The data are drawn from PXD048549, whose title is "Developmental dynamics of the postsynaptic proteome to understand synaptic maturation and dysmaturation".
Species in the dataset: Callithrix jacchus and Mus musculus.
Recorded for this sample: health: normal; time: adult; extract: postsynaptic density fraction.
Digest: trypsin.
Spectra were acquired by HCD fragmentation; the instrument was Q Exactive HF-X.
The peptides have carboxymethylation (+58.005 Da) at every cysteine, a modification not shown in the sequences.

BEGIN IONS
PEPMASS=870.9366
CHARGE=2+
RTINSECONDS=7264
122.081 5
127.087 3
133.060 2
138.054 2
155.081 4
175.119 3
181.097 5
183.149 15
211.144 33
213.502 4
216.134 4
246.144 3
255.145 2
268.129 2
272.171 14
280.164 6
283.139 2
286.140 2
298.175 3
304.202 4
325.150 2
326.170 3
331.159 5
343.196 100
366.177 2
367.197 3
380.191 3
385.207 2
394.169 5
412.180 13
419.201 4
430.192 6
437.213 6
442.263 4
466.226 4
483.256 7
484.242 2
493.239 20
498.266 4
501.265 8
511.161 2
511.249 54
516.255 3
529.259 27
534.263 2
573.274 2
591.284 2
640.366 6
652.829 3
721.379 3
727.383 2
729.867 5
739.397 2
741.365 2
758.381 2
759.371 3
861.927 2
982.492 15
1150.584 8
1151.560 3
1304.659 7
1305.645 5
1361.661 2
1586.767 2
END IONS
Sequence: GPAGPGPGPAPGTGTAPEPR
Estimated probability: 99%
Other contenders: none found
Precursor mass error: -0.3 ppm
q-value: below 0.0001
Taxon: Callithrix jacchus
Measured neutral mass: 1739.859 Da
Assigned peaks: 982.492 y10 | 272.171 y2 | 1150.584 y12 | 1304.659 y14 | 437.213 b6 | 331.159 internal TGTA | 729.867 y16^2+ | 498.266 y4 | 155.081 b2 | 419.201 b6-H2O | 759.371 b10 | 380.191 b5 | 175.119 y1 | 516.255 b7-H2O | 127.087 a2 | 652.829 y14^2+ | 573.274 b8-H2O | 591.284 b8 | 861.927 p-H2O^2+ | 1361.661 y15 | 255.145 y2-NH3 | 758.381 y17^2+ | 283.139 b4 | 727.383 y7 | 534.263 b7 | 1586.767 y18 | 741.365 b10-H2O